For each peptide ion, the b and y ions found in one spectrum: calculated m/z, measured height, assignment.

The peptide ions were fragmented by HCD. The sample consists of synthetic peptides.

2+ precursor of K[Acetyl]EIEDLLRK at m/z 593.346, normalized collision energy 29
147.113 5 y1+
300.155 69 b2+
303.214 11 y2+
413.239 22 b3+
416.298 8 y3+
443.771 9 y7++
508.293 4 y8++
520.293 11 b8++
529.382 22 y4+
542.282 5 b4+
644.409 28 y5+
657.309 9 b5+
770.393 3 b6+
773.452 53 y6+
883.477 1 b7+
886.536 100 y7+
1015.578 27 y8+
1039.578 6 b8+

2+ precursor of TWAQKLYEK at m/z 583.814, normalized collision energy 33
147.113 17 y1+
276.155 9 y2+
288.134 45 b2+
359.171 9 b3+
439.219 22 y3+
440.250 7 y7++
487.230 3 b4+
533.290 17 y8++
552.303 21 y4+
680.398 18 y5+
728.409 5 b6+
808.456 17 y6+
879.493 100 y7+
891.472 5 b7+
1020.515 2 b8+
1065.573 3 y8+

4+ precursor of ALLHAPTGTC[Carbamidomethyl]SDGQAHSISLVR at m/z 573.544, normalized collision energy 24
175.119 3 y1+
185.128 8 b2+
381.219 3 b8++
406.243 3 y7++
423.890 3 y12+++
431.743 8 b9++
435.271 6 b4+
474.303 5 y4+
477.233 23 y13+++
506.309 15 b5+
510.916 13 y14+++
511.758 3 b10++
534.301 24 y10++
587.388 3 y5+
591.815 31 y11++
595.956 3 y17+++
635.331 100 y12++
674.420 8 y6+
703.016 10 y20+++
704.409 8 b7+
706.353 5 b21+++
715.346 68 y13++
761.430 15 b8+
765.870 5 y14++
794.381 8 y15++
811.478 3 y7+
862.478 11 b9+
882.516 2 y8+

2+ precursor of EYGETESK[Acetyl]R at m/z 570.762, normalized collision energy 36
175.119 33 y1+
293.113 4 b2+
331.677 1 y5++
345.224 10 y2+
350.135 5 b3+
432.257 63 y3+
561.299 60 y4+
662.347 96 y5+
791.389 17 y6+
848.411 100 y7+
1011.474 3 y8+

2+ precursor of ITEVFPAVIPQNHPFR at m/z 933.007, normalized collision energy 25
215.139 2 b2+
344.182 11 b3+
419.240 5 y3+
443.250 19 b4+
556.299 1 y4+
590.318 14 b5+
638.352 39 y11++
711.886 30 y12++
758.408 3 b7+
761.420 6 y13++
825.941 5 y14++
857.477 7 b8+
876.465 3 y15++
895.453 52 y7+
970.561 8 b9+
1008.537 18 y8+
1107.606 7 y9+
1178.643 5 y10+
1275.696 100 y11+
1422.764 21 y12+
1446.774 1 b13+

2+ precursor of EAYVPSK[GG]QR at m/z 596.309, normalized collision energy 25
201.087 6 b2+
364.150 29 b3+
365.204 18 y5++
414.738 5 y6++
463.219 11 b4+
496.270 3 y7++
632.347 3 y4+
729.400 100 y5+
828.469 9 y6+
991.532 4 y7+

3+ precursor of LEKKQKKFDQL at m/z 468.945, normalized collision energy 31
132.102 47 y1+
243.134 56 b2+
260.160 7 y2+
314.195 3 b5++
378.242 1 b6++
515.824 7 b8++
517.803 11 y8++
522.256 3 y4+
573.338 100 b9++
581.851 61 y9++
627.382 6 b5+
637.367 93 b10++
646.372 57 y10++
650.351 4 y5+
755.477 3 b6+
778.446 3 y6+
906.504 1 y7+
1034.599 3 y8+

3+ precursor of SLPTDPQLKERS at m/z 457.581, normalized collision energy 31
201.123 12 b2+
262.151 3 y2+
380.719 2 y6++
429.246 100 y7++
486.759 16 y8++
519.289 14 y4+
537.283 32 y9++
585.809 54 y10++
632.373 16 y5+
760.431 6 y6+
857.484 50 y7+
972.511 9 y8+
1073.559 7 y9+

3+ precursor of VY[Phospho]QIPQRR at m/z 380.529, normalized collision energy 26
175.119 5 y1+
278.669 31 y4++
335.211 12 y5++
343.105 6 b2+
399.241 30 y6++
459.279 1 y3+
471.164 7 b3+
520.755 100 y7++
556.331 11 y4+
584.248 1 b4+

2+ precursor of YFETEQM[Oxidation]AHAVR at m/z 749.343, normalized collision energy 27
175.119 50 y1+
274.187 35 y2+
311.139 100 b2+
345.224 69 y3+
414.711 6 y7++
440.182 42 b3+
479.232 6 y8++
482.283 52 y4+
529.756 57 y9++
541.229 17 b4+
553.320 42 y5+
594.277 100 y10++
667.812 77 y11++
670.272 11 b5+
700.356 38 y6+
798.330 6 b6+
828.414 75 y7+
945.366 4 b7+
957.457 55 y8+
1016.403 6 b8+
1058.505 82 y9+
1153.462 21 b9+
1187.547 84 y10+
1224.499 10 b10+
1323.567 18 b11+
1334.616 5 y11+

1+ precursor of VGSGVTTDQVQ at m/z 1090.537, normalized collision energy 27
147.076 8 y1+
244.129 3 b3+
246.145 14 y2+
301.151 20 b4+
374.203 13 y3+
400.219 26 b5+
489.230 9 y4+
501.267 17 b6+
590.278 23 y5+
602.314 18 b7+
691.326 38 y6+
717.341 68 b8+
790.394 3 y7+
845.400 100 b9+
847.416 6 y8+
934.448 6 y9+
944.468 98 b10+
991.469 6 y10+

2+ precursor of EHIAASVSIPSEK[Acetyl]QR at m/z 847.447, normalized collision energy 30
175.119 7 y1+
267.109 73 b2+
380.193 58 b3+
451.230 18 b4+
473.283 4 y3+
522.267 26 b5+
609.299 14 b6+
689.358 2 y5+
708.367 6 b7+
786.410 100 y6+
795.400 10 b8+
899.495 14 y7+
908.484 3 b9+
986.527 62 y8+
1085.595 27 y9+
1172.627 62 y10+
1243.664 41 y11+
1314.701 62 y12+
1427.785 33 y13+